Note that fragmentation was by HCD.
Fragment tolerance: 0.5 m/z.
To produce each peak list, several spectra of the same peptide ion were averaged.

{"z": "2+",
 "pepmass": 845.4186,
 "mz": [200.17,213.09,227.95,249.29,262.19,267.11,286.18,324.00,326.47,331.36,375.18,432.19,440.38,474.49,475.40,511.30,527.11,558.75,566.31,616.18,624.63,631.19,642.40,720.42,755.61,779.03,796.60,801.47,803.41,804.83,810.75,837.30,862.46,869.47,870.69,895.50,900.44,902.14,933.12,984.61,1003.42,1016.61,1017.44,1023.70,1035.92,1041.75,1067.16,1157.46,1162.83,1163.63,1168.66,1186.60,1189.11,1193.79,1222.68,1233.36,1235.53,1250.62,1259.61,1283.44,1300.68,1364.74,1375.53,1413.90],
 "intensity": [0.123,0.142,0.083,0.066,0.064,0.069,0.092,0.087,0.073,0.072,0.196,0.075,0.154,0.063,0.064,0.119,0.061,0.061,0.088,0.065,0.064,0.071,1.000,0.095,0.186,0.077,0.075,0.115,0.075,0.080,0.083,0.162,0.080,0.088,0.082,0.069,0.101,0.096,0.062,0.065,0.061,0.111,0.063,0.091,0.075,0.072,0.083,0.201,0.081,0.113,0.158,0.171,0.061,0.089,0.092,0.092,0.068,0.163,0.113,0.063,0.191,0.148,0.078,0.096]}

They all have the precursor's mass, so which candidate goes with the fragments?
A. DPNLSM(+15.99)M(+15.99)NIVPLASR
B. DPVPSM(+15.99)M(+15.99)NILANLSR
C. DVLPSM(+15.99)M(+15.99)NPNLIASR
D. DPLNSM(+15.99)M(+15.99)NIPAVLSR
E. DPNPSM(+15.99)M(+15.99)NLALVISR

Candidate D: DPLNSM(+15.99)M(+15.99)NIPAVLSR. Matching the b and y ions to the spectrum gives 10 for A, 5 for B, 2 for C, 14 for D and 6 for E.

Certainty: high, 99%
Fragment matches:
ion	m/z
b2+	213.09
y2+	262.19
y3+	375.18
b4+	440.38
y4+	474.49
y6+	642.40
y7+	755.61
y14-H2O++	779.03
b7-H2O+	803.41
y8+	869.47
y9+	1016.61
y9+ isotope	1017.44
y10+	1163.63
y11+	1250.62
y12+	1364.74